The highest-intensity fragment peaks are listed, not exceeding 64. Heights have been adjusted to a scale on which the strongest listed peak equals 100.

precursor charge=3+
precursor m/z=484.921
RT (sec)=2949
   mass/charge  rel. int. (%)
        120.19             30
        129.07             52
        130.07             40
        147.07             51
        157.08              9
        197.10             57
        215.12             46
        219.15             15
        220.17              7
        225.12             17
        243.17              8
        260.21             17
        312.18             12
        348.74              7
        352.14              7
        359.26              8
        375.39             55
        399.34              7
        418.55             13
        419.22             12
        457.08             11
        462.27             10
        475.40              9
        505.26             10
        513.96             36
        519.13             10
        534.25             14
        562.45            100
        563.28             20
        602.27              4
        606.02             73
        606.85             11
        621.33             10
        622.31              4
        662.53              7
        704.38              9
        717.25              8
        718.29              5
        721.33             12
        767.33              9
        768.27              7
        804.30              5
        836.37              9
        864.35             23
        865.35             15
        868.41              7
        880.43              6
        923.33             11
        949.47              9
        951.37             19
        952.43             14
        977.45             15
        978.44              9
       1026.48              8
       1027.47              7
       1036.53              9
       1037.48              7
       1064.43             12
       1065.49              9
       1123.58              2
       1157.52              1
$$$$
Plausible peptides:
#1 ELSPNDRFSFLK (confident)
Elemental formula: C66H101N17O20
Calculated mass: 1451.7409 Da
Share of listed intensity explained: 51%
Cleavages seen: 7 of 11
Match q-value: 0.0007
Measured neutral mass: 1451.741 Da
Residues whose order the peaks leave open: D6-F10
Peaks accounted for: y9^2 at 562.45 | y10^2 at 606.02 | y9^3 at 375.39 | y1-H2O at 129.07 | y1 at 147.07 | a2 at 215.12 | y8^2 at 513.96 | Imm-F at 120.19 | y2 at 260.21 | b2-H2O at 225.12 | b3-H2O at 312.18 | y7^2 at 457.08 | y8 at 1026.48 | b2 at 243.17 | y8 iso1 at 1027.47 | y11^2 at 662.53 | y9 at 1123.58

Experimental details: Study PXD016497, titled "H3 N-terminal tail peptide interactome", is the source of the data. The biological material was derived from Xenopus laevis. Recorded for this sample: material: egg extract; extract: biotinylated H3.3 N-terminal tail peptide pull-down, streptavidin beads. Digestion enzyme: trypsin. Setup: Orbitrap Fusion, HCD. MS2 resolution: low (0.5 m/z tolerance).